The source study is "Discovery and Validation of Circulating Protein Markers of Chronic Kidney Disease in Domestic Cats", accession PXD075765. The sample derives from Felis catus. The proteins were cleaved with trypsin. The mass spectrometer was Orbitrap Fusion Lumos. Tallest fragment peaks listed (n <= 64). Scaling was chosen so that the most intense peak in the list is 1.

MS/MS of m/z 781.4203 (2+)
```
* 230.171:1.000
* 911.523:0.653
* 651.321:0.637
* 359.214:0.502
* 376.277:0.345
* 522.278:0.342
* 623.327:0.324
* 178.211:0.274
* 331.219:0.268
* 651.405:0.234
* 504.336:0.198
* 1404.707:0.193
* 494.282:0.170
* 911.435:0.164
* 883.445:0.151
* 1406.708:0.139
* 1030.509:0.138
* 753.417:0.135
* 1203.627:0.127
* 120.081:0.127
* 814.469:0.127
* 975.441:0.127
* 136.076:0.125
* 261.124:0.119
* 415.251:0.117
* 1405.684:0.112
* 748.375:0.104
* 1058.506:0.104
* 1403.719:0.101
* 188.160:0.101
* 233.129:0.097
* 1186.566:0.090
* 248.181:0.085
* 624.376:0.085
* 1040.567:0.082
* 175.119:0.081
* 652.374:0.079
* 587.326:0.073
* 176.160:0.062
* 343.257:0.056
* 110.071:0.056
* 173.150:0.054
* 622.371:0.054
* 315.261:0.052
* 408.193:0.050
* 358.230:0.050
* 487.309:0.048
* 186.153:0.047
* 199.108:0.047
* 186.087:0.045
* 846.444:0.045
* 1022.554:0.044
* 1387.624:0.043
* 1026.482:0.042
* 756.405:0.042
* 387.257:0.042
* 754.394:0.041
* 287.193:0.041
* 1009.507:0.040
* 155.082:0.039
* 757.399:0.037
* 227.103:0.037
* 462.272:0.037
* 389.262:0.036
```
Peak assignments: 230.171 (tag ion), 911.523 (y5), 651.321 (b3), 359.214 (b1), 376.277 (y1), 522.278 (b2), 623.327 (a3), 331.219 (a1), 651.405 (y3), 504.336 (y2), 494.282 (a2), 911.435 (b5), 883.445 (a5), 1030.509 (a6), 1203.627 (y7), 120.081 (immonium F), 814.469 (y4), 136.076 (immonium Y), 261.124 (internal PY), 748.375 (b4), 1058.506 (b6), 233.129 (internal PY-CO), 1186.566 (b7), 1040.567 (y6), 408.193 (internal PYF), 487.309 (y2-NH3), 199.108 (internal EP-CO), 1022.554 (y6-H2O), 227.103 (internal EP)
Proposed sequence: (+229.16)-EYEPYFQK(+229.16) [0.99]
Formula: C69[13C]8H110N12[15N]2O20
Monoisotopic mass: 1560.8230 Da
Bond coverage: 7 of 7
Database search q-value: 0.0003
From protein: F5/8 type C domain-containing protein (F5, A0ABI7W9T0)
Protein's organism: Felis catus
Stretches of unproven order: none